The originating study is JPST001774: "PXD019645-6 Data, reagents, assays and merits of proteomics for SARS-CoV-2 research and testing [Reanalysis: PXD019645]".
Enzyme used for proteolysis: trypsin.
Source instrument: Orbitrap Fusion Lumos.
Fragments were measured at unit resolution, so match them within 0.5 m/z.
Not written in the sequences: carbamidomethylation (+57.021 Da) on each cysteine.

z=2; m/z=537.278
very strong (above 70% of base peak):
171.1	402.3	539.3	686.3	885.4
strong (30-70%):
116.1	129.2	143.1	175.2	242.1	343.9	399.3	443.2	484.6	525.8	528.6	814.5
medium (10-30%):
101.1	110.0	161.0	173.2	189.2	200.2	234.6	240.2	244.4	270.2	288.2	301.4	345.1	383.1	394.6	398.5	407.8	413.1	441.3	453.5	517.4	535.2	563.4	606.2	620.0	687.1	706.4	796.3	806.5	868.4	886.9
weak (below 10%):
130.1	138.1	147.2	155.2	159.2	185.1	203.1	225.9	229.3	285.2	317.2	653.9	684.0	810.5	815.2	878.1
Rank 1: STAQFHNLR (firm)
Modifications: none
Chemical formula: C46H72N16O14
Explained intensity: 52%
Bonds covered: 7 of 8
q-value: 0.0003
Observed mass: 1072.541 Da
Residues whose order the peaks leave open: S1-T2
Fragment assignments: 110.0 [imm. H], 171.1 [b2-H2O], 175.2 [y1], 189.2 [b2], 242.1 [b3-H2O], 270.2 [y2-H2O or y4++], 288.2 [y2], 343.9 [y5++], 402.3 [y3], 407.8 [y6++], 443.2 [y7++], 528.6 [parent-H2O++], 535.2 [b5], 539.3 [y4], 686.3 [y5], 814.5 [y6], 885.4 [y7]